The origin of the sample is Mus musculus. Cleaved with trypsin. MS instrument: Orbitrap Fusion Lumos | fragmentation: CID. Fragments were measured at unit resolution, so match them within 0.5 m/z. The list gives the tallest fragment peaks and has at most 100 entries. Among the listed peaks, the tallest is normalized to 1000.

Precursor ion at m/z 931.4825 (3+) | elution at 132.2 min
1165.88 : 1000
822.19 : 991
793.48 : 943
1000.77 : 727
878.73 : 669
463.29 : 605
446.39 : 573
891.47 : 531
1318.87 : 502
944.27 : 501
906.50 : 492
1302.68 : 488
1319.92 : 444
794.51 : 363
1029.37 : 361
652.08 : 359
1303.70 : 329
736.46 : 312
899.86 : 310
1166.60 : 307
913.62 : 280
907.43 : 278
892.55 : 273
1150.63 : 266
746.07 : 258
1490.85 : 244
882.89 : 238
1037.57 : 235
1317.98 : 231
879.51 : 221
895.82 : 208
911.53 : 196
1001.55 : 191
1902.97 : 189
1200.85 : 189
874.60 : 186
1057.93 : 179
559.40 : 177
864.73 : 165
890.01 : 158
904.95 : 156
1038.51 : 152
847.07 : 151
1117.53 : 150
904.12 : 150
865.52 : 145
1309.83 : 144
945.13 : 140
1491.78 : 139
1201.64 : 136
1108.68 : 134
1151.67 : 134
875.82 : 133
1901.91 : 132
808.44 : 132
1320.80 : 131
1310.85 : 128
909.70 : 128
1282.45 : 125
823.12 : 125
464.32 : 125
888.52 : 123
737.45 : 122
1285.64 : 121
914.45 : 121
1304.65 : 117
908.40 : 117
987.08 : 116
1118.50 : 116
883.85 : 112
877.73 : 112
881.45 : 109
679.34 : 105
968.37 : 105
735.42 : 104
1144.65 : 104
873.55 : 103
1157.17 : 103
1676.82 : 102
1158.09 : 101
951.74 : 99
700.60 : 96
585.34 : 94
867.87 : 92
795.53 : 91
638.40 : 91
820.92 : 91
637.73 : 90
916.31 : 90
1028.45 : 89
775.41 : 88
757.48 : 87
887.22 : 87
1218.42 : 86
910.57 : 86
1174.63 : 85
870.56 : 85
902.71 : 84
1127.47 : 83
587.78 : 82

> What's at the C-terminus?
K (lysine).

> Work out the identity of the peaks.
b5²⁺ = 446.39, y2 = 463.29, y2+i = 464.32, b7²⁺ = 559.40, b8²⁺ = 587.78, b9²⁺ = 652.08, y4 = 679.34, b10²⁺ = 700.60, y5 = 736.46, y5+i = 737.45, y13²⁺ = 746.07, b12²⁺ = 757.48, y6-H2O = 775.41, y6 = 793.48, y6+i = 794.51, b13²⁺ = 822.19, b14²⁺ = 878.73, y7-H2O = 888.52, b5 = 891.47, b5+i = 892.55, y7 = 906.50, y7+i = 907.43, b15²⁺ = 944.27, y17²⁺ = 951.74, b16²⁺ = 1000.77, b17²⁺ = 1029.37, y8 = 1037.57, y8+i = 1038.51, b7 = 1117.53, b7+i = 1118.50, y9 = 1150.63, y9+i = 1151.67, b20²⁺ = 1165.88, b8 = 1174.63, y21²⁺ = 1200.85, b9-NH3 = 1285.64, b9 = 1302.68, b9+i = 1303.70, y13 = 1490.85, y13+i = 1491.78, y17 = 1901.91, y17+i = 1902.97

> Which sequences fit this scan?
[TMT6plex]-YLNRDPEGQPGGELMLGGTDSK[TMT6plex]
Est. probability: 99%

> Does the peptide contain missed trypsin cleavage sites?
The peptide has 1, after R4.

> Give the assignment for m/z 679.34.
m/z: 679.34 | Ion: y4 | Description: the last 4 residues (TDSK), charge 1+

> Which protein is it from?
Cathepsin D (Ctsd, P18242), residues 230 to 251; number of other genes with the same peptide: 1.